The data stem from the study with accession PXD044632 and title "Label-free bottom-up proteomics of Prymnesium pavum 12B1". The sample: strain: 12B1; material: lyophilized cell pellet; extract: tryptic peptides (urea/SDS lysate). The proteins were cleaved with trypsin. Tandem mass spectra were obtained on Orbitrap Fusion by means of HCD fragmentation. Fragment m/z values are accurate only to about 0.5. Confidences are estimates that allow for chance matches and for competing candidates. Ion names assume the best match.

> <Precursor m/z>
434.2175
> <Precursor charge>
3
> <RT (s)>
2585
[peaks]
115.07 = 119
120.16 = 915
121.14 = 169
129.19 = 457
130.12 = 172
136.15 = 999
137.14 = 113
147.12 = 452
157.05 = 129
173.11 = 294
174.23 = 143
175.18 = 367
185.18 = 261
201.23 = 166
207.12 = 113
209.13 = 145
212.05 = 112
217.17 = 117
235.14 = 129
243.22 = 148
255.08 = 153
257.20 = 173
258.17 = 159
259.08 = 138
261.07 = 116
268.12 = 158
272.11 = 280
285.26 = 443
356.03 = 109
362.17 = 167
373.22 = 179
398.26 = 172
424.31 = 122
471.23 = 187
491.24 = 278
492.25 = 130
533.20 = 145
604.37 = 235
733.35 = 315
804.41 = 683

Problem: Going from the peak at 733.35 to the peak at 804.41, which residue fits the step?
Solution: The gap amounts to 71.06; the matching residue is alanine (A) at residue mass 71.04.

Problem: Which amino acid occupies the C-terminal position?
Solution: Arginine, symbol R.

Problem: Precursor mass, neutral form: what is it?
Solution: The value is 1299.631 Da, the product of (m/z − 1.00728) and 3.

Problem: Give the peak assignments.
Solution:
120.16	immonium F
804.41	y7+
175.18	y1+
733.35	y6+
272.11	y2+
185.18	a2+
471.23	y8++
373.22	y3+
533.20	y4+

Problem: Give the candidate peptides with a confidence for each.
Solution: VLFHAAEC[Carbamidomethyl]TPR
Match confidence: near certain, 99%
Close rivals: none in contention

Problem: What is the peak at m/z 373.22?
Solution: At m/z 373.22: y3+, corresponding to the last 3 residues (TPR), charge 1+.